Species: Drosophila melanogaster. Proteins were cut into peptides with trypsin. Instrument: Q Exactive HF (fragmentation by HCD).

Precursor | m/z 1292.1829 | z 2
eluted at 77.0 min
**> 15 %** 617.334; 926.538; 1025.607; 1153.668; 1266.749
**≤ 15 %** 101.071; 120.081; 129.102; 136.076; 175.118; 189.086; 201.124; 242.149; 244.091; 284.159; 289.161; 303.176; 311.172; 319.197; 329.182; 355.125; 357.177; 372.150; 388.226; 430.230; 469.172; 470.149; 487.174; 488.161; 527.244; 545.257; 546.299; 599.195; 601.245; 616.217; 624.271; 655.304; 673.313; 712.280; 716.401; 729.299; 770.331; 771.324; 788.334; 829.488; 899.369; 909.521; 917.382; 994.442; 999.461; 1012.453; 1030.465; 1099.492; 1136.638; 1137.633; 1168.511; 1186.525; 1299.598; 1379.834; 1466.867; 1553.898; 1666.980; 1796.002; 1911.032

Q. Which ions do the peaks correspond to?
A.
175.118 y1 +R
289.161 y2 +N
388.226 y3 +V
546.299 y5 +GT
617.334 y6 +A
716.401 y7 +V
829.488 y8 +L
926.538 y9 +P
1025.607 y10 +V
1153.668 y11 +Q
1266.749 y12 +L
1379.834 y13 +L
1466.867 y14 +S
1553.898 y15 +S
1666.980 y16 +L
1911.032 y18 +DE
189.086 b2 +TS
430.230 b4 +IQ
545.257 b5 +D
673.313 b6 +Q
788.334 b7 +D
917.382 b8 +E
1030.465 b9 +L
909.521 y9-NH3
1136.638 y11-NH3
284.159 b3-H2O
527.244 b5-H2O
655.304 b6-H2O
770.331 b7-H2O
899.369 b8-H2O
1012.453 b9-H2O
1099.492 b10-H2O
1186.525 b11-H2O
1299.598 b12-H2O
201.124 int(SI)
242.149 int(IQ)
244.091 int(QD)
311.172 int(SIQ-H2O)
329.182 int(SIQ)
357.177 int(IQD)
372.150 int(QDQ)
487.174 int(QDQD)
488.161 int(DQDE)
101.071 Q immonium
1137.633 y11-NH3 iso1

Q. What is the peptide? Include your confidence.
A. TSIQDQDELSSLLQVPLVAGTVNR (prob. 99%)

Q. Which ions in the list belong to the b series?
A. b2, b4, b5, b6, b7, b8 and b9.

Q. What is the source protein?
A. Eukaryotic translation initiation factor 6 (eIF6, P56538), residues 165 to 188.

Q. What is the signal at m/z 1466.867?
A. The m/z 1466.867 peak is y14, meaning the last 14 residues (SLLQVPLVAGTVNR), charge 1+.